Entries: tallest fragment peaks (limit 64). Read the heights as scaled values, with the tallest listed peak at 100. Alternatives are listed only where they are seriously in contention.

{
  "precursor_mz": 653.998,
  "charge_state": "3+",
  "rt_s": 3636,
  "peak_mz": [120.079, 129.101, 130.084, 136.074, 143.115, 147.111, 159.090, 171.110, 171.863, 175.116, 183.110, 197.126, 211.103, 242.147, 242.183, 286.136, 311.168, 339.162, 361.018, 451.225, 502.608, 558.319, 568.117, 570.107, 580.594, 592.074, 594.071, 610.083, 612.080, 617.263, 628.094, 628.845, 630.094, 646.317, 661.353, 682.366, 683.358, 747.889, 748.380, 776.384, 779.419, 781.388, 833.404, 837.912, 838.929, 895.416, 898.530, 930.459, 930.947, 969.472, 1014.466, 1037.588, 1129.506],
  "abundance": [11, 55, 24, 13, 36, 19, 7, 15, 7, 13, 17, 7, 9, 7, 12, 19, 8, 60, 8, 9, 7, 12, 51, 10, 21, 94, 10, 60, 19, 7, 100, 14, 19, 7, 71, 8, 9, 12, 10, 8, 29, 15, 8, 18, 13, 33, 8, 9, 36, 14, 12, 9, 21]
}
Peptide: VADINLRGESEDPIFER, probability 0.90
Neutral mass: 1958.972 Da
Stretches of unproven order: I4-E11, P13-I14, F15-E16
What each peak is: y1 at 175.12, y3 at 451.23, y5 at 661.35, y6 at 776.38, y14^2+ at 837.91, y16^2+ at 930.95, b2 at 171.11, b3 at 286.14, a2 at 143.12, imm. F at 120.08

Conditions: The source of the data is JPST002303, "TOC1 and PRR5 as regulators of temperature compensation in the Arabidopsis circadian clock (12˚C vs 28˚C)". The biological source of the sample is Arabidopsis thaliana. The sample was digested using trypsin. Note that the data were acquired on Orbitrap Exploris 480 with HCD fragmentation.